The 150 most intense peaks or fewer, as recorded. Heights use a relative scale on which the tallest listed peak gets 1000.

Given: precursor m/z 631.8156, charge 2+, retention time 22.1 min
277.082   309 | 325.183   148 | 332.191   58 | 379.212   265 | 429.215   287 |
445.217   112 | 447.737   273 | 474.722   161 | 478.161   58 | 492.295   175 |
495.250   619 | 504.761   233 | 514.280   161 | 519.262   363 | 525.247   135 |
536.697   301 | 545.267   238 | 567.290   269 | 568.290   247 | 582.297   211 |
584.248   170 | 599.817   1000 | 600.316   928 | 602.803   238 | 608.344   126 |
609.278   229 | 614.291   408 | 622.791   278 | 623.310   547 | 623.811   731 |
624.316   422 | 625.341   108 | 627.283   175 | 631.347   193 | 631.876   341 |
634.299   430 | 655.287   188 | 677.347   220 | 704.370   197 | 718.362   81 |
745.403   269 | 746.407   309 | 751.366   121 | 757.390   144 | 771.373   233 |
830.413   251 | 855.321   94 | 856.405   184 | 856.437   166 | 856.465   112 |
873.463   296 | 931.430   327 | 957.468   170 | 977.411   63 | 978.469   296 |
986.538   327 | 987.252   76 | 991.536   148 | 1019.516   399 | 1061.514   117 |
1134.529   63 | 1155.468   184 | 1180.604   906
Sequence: EM(ox)IQHIYQGK
Estimated probability: 99%
Chemical formula: C55H87N15O17S; Precursor mass error: +3.3 ppm; Protein: Uncharacterized protein (SAMN05444388_11124, A0A1M5T826); Residues: 499-508; Neutral mass: 1261.617 Da; Order not shown by the fragments: Q8-K10
Assigned peaks:
277.082  b2
332.191  y3
492.295  int IQHI
495.250  y4
567.290  y9++
608.344  y5
623.310  prec-NH3++
623.811  prec-NH3++ iso1
624.316  prec-NH3++ iso2
655.287  b5
704.370  b6-CH4SO
745.403  y6
856.437  y7-NH3
873.463  y7
931.430  b7
986.538  y8

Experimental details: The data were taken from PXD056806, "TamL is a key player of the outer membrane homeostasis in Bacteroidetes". Source species: Flavobacterium johnsoniae. The sample: medium: CYE medium. Digestion: trypsin. Spectra from timsTOF Pro.